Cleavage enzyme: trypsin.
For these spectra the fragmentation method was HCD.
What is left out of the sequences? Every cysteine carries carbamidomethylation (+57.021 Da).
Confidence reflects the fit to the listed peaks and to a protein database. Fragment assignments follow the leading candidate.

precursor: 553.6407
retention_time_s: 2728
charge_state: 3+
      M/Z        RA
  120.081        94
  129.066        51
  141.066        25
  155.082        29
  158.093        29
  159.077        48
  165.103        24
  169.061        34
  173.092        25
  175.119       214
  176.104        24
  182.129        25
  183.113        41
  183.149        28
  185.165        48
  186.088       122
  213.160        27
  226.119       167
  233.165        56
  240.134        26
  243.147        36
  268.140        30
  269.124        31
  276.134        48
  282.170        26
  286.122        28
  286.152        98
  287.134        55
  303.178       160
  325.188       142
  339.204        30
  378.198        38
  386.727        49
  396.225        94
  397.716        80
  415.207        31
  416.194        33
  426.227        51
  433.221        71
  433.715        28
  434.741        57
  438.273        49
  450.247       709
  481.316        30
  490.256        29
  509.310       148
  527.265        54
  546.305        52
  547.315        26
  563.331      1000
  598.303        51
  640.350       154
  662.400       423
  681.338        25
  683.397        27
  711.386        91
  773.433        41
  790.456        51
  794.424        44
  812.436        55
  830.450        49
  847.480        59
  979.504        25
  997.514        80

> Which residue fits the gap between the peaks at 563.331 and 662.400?
The distance between the peaks is 99.069, which fits the residue mass of valine (V), 99.068.

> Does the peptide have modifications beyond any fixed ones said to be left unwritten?
Nope.

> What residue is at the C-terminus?
R, that is, arginine.

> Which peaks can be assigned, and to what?
immonium F (120.081) | internal TG-H2O (141.066) | internal AT-H2O (155.082) | y1-NH3+ (158.093) | internal TG (159.077) | internal AT (173.092) | y1+ (175.119) | a2+ (183.149) | internal VL-CO (185.165) | internal GQ (186.088) | internal VL (213.160) | internal PQ (226.119) | internal TGQ-H2O (269.124) | internal FQ (276.134) | y4++ (282.170) | y2-NH3+ (286.152) | internal TGQ (287.134) | y2+ (303.178) | internal PQV (325.188) | b3+ (339.204) | internal PQVA (396.225) | y3-NH3+ (433.221) | b4+ (438.273) | y3+ (450.247) | a5+ (481.316) | b5+ (509.310) | internal PQVAM (527.265) | y4-NH3+ (546.305) | y4+ (563.331) | internal PQVAMA (598.303) | b6+ (640.350) | y5+ (662.400) | a7+ (683.397) | b7+ (711.386) | y6-NH3+ (773.433) | y6+ (790.456) | b8-H2O+ (794.424) | b8+ (812.436) | y7-NH3+ (830.450) | y7+ (847.480) | b10-H2O+ (979.504) | b10+ (997.514)

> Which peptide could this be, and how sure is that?
LPQVAMATGQVLFQR, probability 0.99

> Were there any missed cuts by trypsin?
There are none.

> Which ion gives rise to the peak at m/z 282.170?
Ion y4++ is the peak at m/z 282.170: the last 4 residues (LFQR), charge 2+.